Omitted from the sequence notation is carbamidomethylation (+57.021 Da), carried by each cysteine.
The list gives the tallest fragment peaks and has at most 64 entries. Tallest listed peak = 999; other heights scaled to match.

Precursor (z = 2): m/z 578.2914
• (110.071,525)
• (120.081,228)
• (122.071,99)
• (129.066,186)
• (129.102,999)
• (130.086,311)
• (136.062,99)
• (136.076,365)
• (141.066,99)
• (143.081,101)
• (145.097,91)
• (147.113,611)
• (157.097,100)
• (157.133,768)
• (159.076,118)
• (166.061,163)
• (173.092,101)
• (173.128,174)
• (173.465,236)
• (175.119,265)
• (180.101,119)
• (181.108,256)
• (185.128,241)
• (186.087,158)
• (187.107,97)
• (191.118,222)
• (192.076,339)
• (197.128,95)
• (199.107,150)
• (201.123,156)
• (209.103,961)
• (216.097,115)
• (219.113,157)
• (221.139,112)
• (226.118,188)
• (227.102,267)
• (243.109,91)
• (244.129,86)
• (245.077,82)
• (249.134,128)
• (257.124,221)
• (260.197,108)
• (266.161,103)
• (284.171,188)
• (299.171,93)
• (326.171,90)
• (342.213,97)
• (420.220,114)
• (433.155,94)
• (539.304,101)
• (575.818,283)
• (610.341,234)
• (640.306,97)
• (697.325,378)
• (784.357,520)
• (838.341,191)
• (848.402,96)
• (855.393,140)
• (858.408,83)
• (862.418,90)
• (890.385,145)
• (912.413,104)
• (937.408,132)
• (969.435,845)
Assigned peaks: 175.119: y1, 539.304: y5, 610.341: y6, 433.155: b4, 110.071: Imm-H
Putative peptide: STDEIAAVGHR
Estimated confidence: 0.75
Other contenders: AICIGCGYLK with an M+1 precursor (confidence 0.10)
Neutral mass: 1154.568 Da
Probably co-isolated: ALGGASGGYTSGR [z=2] - 185.128: b2, 299.171: b4, 420.220: y4, 640.306: y6, 697.325: y7, 784.357: y8, 855.393: y9, 912.413: y10, 969.435: y11

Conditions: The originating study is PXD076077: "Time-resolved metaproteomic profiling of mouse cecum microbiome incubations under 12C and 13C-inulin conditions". Proteolysis: trypsin. Fragmentation by HCD; spectra measured on Orbitrap Fusion.